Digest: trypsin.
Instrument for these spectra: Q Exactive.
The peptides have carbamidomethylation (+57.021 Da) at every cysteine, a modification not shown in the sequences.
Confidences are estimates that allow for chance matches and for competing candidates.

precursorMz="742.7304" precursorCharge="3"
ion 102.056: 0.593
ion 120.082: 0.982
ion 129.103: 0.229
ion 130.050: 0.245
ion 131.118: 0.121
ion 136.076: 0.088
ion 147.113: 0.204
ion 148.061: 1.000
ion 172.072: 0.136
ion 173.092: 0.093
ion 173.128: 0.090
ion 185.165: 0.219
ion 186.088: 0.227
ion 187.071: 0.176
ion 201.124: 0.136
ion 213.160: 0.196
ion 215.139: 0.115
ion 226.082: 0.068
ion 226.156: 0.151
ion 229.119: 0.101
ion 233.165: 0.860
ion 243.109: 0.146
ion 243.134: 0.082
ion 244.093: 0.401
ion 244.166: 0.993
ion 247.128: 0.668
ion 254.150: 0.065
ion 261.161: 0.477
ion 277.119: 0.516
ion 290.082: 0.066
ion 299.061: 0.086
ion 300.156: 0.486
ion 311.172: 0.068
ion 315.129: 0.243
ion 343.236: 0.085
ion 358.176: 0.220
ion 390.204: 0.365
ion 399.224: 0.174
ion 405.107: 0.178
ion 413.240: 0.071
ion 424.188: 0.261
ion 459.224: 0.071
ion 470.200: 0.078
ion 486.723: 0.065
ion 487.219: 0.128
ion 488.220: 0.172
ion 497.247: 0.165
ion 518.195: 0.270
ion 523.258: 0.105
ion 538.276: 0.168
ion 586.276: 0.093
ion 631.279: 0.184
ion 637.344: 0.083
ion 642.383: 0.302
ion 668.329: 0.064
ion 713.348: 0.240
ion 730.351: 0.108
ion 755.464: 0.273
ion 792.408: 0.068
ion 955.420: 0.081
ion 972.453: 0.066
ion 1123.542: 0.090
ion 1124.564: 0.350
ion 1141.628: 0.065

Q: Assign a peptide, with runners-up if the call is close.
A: {"LCEDLVGNAIDASIIGEIVPK": "98%"}

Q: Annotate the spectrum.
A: y2 = 244.166, imm. E = 102.056, y6 = 642.383, y7 = 755.464, b4 = 518.195, y1-H2O = 129.103, y1 = 147.113, b5 = 631.279, y2-H2O = 226.156, b6 = 730.351, y3 = 343.236, b9-NH3 = 955.420, b9 = 972.453

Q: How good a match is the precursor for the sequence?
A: Taking 742.7277 as the calculated m/z, the error equals +3.6 ppm.

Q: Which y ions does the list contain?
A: y1, y2, y3, y6 and y7.